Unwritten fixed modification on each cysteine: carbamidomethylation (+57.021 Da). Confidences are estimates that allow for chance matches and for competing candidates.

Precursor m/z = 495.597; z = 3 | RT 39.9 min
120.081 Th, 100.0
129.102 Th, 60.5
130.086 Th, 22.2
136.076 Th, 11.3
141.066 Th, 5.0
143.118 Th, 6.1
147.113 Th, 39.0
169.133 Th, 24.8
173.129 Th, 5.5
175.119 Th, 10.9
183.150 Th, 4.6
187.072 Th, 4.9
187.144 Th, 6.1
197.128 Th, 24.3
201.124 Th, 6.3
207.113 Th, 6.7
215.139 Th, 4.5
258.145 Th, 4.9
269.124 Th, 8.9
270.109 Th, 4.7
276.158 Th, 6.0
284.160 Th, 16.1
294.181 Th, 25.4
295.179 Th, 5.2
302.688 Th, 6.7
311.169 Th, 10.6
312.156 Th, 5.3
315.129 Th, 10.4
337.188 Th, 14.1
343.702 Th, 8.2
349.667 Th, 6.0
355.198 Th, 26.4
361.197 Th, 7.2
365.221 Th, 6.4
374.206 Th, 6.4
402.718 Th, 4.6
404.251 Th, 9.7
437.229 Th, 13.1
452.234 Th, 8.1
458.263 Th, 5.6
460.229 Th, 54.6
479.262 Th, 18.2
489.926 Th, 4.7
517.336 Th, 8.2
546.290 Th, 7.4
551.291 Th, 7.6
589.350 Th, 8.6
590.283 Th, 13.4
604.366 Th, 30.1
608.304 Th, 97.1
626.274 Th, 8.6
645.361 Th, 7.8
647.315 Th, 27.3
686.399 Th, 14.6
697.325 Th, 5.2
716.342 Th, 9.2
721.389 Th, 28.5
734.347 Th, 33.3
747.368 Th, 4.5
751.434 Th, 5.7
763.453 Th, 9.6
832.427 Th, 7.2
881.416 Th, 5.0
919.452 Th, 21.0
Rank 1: FRVEDSFSLKEK, probability 0.99
Modified residues: none | Calculated monoisotopic mass: 1483.7671 Da | Cleavages seen: 7 of 11 | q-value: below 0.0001 | Taxon: Dicentrarchus labrax | Order not fixed by the main ion series: F1-D5
Identified fragments: Imm-F = 120.08; y1-H2O = 129.10; y1 = 147.11; b6 = 734.35; y5 = 604.37; b5 = 647.32; y1-NH3 = 130.09; y3 = 404.25; b6-H2O = 716.34; y4 = 517.34; y5²⁺ = 302.69; y2 = 276.16; y6 = 751.43; SLKE internal = 458.26; b7 = 881.42; y2-H2O = 258.15; parent-NH3³⁺ = 489.93

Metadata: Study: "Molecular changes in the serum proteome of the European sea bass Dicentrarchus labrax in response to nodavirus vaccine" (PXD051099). Taxonomy: Dicentrarchus labrax. Recorded for this sample: material: blood serum. Cleavage enzyme: trypsin. Acquisition was done on Orbitrap Exploris 480.